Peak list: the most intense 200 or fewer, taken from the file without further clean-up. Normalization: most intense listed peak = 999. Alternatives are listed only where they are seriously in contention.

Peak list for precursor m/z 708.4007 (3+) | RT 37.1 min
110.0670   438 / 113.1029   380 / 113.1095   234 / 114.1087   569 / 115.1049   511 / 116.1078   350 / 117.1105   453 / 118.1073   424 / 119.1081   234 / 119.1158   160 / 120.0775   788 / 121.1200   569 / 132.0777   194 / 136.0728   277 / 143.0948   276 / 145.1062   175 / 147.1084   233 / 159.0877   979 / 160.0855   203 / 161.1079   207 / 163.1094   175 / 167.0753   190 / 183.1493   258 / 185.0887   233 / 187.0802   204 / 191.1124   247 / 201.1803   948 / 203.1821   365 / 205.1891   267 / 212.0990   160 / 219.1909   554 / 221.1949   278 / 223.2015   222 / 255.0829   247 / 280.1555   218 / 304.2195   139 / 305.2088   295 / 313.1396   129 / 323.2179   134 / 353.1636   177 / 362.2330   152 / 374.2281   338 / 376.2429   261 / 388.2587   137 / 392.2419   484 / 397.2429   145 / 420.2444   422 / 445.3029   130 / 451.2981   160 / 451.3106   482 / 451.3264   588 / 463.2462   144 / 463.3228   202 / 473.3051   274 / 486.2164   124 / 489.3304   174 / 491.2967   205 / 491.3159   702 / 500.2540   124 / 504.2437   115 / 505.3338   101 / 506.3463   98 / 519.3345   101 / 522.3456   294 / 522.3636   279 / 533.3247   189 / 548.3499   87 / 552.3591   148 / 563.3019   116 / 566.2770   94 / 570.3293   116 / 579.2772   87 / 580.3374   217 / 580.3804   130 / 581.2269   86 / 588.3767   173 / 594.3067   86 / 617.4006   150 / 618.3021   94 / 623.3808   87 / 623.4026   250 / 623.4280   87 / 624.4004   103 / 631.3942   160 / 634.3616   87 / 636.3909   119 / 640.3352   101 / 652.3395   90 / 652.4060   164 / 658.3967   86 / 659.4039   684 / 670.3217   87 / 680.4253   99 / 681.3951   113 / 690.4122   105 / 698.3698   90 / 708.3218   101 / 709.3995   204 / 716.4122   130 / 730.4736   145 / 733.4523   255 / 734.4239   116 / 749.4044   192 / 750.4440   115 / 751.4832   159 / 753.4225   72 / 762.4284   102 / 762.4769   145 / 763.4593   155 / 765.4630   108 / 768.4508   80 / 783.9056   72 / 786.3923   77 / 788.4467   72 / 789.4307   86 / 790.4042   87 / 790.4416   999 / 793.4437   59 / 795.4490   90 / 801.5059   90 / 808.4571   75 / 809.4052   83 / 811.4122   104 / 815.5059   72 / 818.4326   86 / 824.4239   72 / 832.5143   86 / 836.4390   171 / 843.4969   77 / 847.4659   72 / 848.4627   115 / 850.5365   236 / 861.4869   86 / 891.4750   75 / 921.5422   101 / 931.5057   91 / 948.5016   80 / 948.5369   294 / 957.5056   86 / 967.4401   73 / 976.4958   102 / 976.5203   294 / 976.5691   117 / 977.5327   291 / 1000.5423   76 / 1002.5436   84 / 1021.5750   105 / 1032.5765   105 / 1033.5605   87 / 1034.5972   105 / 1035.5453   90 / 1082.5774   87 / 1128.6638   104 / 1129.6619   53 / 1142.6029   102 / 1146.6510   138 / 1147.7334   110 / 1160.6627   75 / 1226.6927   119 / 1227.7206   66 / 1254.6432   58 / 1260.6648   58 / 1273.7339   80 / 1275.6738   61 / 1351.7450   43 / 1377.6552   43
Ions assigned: reporter at 113.1029 | reporter at 113.1095 | reporter at 114.1087 | reporter at 115.1049 | reporter at 116.1078 | reporter at 117.1105 | reporter at 118.1073 | reporter at 119.1081 | reporter at 119.1158 | reporter at 121.1200 | b(1) at 392.2419 | internal PSLV at 397.2429 | y(1) at 451.3106 | a(2) at 463.3228 | b(2)-18 at 473.3051 | internal PAMW at 486.2164 | b(2) at 491.3159 | y(2)-17 at 505.3338 | y(2) at 522.3636 | b(3) at 588.3767 | y(3) at 623.4026 | y(3) M+1 at 624.4004 | y(9)-18^2 at 658.3967 | b(4) at 659.4039 | y(4)-18 at 733.4523 | y(4)-17 at 734.4239 | b(5) at 790.4416 | y(12)-17^2 at 808.4571 | y(5)-18 at 832.5143 | y(5) at 850.5365 | b(6) at 976.5203 | b(8)-18 at 1142.6029
ID: (+304.21)-SVPAMWPSLVQTAK(+304.21)
Confidence: 99%
PTMs: an iTRAQ 8-plex tag on the N-terminus and an iTRAQ 8-plex tag on K14
Cleavages seen: 10 of 13
Neutral mass: 2122.180 Da
Order not fixed by the main ion series: P7-L9, V10-Q11

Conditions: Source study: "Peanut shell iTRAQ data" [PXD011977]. Species: Arachis hypogaea. Recorded for this sample: run type: fraction series; material: shell; extract: high-pH reversed-phase peptide fraction; itraq channels: mixed treatment conditions. Peptides were generated by digestion with trypsin. Instrument: TripleTOF 5600.